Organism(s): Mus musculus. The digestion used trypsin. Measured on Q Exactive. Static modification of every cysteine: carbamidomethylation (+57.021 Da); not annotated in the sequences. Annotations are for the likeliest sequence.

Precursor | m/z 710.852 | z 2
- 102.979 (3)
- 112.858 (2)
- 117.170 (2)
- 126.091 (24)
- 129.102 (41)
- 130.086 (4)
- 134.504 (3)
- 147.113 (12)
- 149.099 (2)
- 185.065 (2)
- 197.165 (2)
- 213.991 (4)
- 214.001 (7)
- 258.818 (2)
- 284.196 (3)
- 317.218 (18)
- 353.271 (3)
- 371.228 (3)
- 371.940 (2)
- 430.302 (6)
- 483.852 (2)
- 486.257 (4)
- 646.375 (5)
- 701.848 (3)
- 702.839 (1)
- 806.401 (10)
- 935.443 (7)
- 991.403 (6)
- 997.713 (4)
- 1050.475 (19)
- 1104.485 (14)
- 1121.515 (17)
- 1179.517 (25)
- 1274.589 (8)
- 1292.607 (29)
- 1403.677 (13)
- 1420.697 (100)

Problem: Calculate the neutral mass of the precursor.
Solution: Computed: 1419.689 Da. Method: (m/z − 1.00728) × 2.

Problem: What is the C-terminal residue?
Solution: Lysine (K)

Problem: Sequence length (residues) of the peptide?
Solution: Number of residues: 11.

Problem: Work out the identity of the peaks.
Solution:
* 147.113 = y1 +K
* 317.218 = y2 +K(+42.01)
* 430.302 = y3 +L
* 646.375 = y5 +SE
* 806.401 = y6 +C
* 935.443 = y7 +E
* 1050.475 = y8 +D
* 1179.517 = y9 +E
* 1292.607 = y10 +L
* 371.228 = b3 +KLE
* 486.257 = b4 +D
* 991.403 = b8
* 1104.485 = b9 +L
* 1274.589 = b10 +K(+42.01)
* 129.102 = y1-H2O
* 130.086 = y1-NH3
* 701.848 = precursor-H2O++
* 1420.697 = precursor
* 284.196 = int LK(+42.01)
* 126.091 = immonium K(ac)-NH3

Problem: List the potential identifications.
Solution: KLEDECSELK(+42.01)K
Estimated probability: 99%